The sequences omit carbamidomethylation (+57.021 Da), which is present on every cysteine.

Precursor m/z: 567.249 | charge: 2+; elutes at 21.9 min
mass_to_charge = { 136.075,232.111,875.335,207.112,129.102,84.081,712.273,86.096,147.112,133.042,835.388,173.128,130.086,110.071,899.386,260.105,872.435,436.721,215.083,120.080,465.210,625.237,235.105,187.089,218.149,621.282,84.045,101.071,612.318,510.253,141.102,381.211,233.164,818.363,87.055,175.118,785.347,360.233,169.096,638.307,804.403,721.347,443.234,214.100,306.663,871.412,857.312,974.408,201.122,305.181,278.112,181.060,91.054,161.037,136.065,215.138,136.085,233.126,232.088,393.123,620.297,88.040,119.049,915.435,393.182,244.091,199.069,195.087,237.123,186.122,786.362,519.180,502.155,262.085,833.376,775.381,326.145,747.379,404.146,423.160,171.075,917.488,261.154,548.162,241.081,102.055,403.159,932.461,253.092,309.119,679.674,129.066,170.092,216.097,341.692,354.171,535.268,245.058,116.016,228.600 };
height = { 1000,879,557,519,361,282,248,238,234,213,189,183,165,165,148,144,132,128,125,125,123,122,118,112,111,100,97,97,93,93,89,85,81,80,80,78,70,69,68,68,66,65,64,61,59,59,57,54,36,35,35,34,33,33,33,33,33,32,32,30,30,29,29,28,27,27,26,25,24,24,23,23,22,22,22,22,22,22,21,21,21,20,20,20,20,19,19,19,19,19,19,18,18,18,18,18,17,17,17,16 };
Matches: {"AYNM(+15.99)QEYAK": 0.99}
Modifications: oxidation on M4 | Formula: C49H72N12O17S | Monoisotopic mass: 1132.4859 Da | Intensity explained: 41% | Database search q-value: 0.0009 | Organism: Mytilus edulis | Stretches of unproven order: A1-Y2
Fragment annotation: 136.075 is immonium Y; 207.112 is a2; 129.102 is y1-18; 84.081 is immonium K-17; 147.112 is y1; 835.388 is y7-64; 130.086 is y1-17; 899.386 is y7; 235.105 is b2; 218.149 is y2; 621.282 is y5-17; 84.045 is immonium E-18; 101.071 is immonium Q; 510.253 is y4; 381.211 is y3; 87.055 is immonium N; 785.347 is y6; 638.307 is y5; 721.347 is y6-64; 201.122 is y2-17; 620.297 is y5-18; 519.180 is internal NM(+15.99)QE; 102.055 is immonium E

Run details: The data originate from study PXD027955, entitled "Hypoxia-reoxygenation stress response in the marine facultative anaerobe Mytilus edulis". organism=Mytilus edulis. The sample: material: digestive gland mitochondria; extract: phosphoprotein enrichment; treatment: normoxic control. Proteins were digested with trypsin. Data acquired on Q Exactive.